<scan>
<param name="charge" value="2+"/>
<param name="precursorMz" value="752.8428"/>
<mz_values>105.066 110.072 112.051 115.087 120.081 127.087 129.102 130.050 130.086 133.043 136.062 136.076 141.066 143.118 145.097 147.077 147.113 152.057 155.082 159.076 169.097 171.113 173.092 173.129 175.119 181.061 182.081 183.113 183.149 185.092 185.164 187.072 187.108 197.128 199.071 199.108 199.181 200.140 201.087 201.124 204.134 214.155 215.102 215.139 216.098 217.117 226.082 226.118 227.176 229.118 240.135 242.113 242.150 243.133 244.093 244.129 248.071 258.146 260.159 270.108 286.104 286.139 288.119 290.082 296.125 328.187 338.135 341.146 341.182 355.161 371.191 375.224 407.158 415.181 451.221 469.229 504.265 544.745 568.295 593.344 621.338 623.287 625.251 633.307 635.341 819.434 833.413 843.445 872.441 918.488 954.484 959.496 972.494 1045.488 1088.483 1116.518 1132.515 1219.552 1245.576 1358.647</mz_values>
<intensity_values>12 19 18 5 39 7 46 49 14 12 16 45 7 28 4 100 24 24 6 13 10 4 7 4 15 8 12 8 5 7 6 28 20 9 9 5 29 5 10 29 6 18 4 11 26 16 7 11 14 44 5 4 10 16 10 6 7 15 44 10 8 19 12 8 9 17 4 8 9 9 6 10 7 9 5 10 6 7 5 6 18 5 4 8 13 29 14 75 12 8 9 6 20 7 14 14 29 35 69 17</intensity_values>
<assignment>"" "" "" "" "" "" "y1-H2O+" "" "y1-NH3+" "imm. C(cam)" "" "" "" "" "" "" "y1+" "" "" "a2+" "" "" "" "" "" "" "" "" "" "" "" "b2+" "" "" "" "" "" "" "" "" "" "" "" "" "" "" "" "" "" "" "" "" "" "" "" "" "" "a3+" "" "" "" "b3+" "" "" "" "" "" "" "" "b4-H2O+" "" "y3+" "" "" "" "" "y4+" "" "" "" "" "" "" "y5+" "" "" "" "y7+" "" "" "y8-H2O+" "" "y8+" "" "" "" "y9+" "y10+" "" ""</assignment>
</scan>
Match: ADVSC(+57.02)EPLEEVEK, probability 99%
Modified residues: carbamidomethylation on C5
Chemical formula: C62H101N15O26S
Precursor mass error: -3.5 ppm
Intensity explained: 23%
Cleavages seen: 9 of 12

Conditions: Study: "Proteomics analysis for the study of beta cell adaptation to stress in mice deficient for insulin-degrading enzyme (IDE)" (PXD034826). The sample analysed here came from Mus musculus. Experimental condition: strain: NOD; material: pancreatic islets. The digesting enzyme was trypsin. Note that the instrument was timsTOF. These are deconvoluted peaks, so an ion of higher charge, the precursor included, can appear at its 1+ m/z.